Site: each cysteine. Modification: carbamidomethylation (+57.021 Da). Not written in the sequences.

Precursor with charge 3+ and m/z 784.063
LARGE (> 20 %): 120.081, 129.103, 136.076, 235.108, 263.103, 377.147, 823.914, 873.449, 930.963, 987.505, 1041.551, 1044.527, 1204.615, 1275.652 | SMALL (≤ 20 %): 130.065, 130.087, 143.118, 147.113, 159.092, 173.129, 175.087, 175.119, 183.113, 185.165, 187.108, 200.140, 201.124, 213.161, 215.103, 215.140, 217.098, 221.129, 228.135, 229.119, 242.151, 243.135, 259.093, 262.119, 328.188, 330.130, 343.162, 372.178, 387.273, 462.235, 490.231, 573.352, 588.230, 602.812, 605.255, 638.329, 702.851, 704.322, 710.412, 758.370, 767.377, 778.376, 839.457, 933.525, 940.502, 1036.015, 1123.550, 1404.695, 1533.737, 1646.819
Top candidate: DFNLDVLEEAYTTEHWLVR
Est. probability: 99%
Modifications: none
Formula: C107H156N26O34
Matched intensity: 90%
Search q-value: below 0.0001
Protein: Dolichyl-diphosphooligosaccharide--protein glycosyltransferase subunit STT3A (101737095, A0A8R2AGQ2)
Protein's organism: Bombyx mori
Neutral mass: 2349.167 Da
Assignments:
* 175.119 = y(1) +R
* 387.273 = y(3) +LV
* 573.352 = y(4) +W
* 710.412 = y(5) +H
* 839.457 = y(6) +E
* 940.502 = y(7) +T
* 1041.551 = y(8) +T
* 1204.615 = y(9) +Y
* 602.812 = y(9)(2+)
* 1275.652 = y(10) +A
* 638.329 = y(10)(2+)
* 1404.695 = y(11) +E
* 702.851 = y(11)(2+)
* 1533.737 = y(12) +E
* 767.377 = y(12)(2+)
* 1646.819 = y(13) +L
* 823.914 = y(13)(2+)
* 873.449 = y(14)(2+) +V
* 930.963 = y(15)(2+) +D
* 987.505 = y(16)(2+) +L
* 1044.527 = y(17)(2+) +N
* 263.103 = b(2) +DF
* 377.147 = b(3) +N
* 490.231 = b(4) +L
* 605.255 = b(5) +D
* 704.322 = b(6) +V
* 758.370 = y(12)-H2O(2+)
* 1036.015 = y(17)-NH3(2+)
* 588.230 = b(5)-NH3
* 235.108 = a(2)
* 462.235 = a(4)
* 778.376 = precursor-NH3(3+)
* 185.165 = VL-CO internal
* 187.108 = DV-CO internal
* 200.140 = NL-CO internal
* 201.124 = LD-CO internal
* 213.161 = VL internal
* 215.103 = DV internal
* 215.140 = LE-CO internal
* 228.135 = NL internal
* 229.119 = LD internal
* 243.135 = LE internal
* 259.093 = EE internal
* 262.119 = FN internal
* 328.188 = LDV internal
* 330.130 = EEA internal
* 343.162 = NLD internal
* 372.178 = LEE internal
* 120.081 = F immonium
* 136.076 = Y immonium
* 159.092 = W immonium

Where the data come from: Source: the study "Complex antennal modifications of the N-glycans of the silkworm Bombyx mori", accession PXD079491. The material is from Bombyx mori. Sample details: extract: HILIC glycopeptide enrichment, trypsin in-solution digest. Enzymatic digestion was performed using trypsin. Setup: Q Exactive HF, HCD.